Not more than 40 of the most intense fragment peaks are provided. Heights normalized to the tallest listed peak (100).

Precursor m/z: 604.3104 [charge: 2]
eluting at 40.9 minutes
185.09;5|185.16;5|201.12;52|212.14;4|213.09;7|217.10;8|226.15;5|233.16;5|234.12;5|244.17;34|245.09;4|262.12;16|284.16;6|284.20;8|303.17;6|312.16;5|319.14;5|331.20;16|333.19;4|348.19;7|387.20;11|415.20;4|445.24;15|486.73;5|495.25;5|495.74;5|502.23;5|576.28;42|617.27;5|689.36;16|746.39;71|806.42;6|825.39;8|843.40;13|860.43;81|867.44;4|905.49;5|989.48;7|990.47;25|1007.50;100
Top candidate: SLFNGLMNSPK
Confidence: 99%
Elemental formula: C53H86N14O16S | Error: -0.4 ppm | Intensity explained: 83% | Bonds covered: 8 of 10 | Protein match: Importin-95 (CTHT_0012280, G0S143) | Location: 460-470
Peak assignments:
m/z 244.17: y2
m/z 331.20: y3
m/z 445.24: y4
m/z 576.28: y5
m/z 689.36: y6
m/z 746.39: y7
m/z 860.43: y8
m/z 1007.50: y9
m/z 201.12: b2
m/z 348.19: b3
m/z 226.15: y2-H2O
m/z 843.40: y8-NH3
m/z 989.48: y9-H2O
m/z 990.47: y9-NH3
m/z 495.25: y9-H2O++
m/z 495.74: y9-NH3++
m/z 502.23: b5-NH3
m/z 185.09: int. SP
m/z 234.12: int. FN-CO
m/z 262.12: int. FN
m/z 319.14: int. FNG

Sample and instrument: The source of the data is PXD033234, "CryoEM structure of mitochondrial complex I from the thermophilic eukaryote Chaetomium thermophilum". The biological source of the sample is Thermochaetoides thermophila. Recorded for this sample: material: purified mitochondrial complex I. The peptides result from digestion with trypsin. The instrument in this experiment was Orbitrap Fusion Lumos; ions were fragmented by HCD.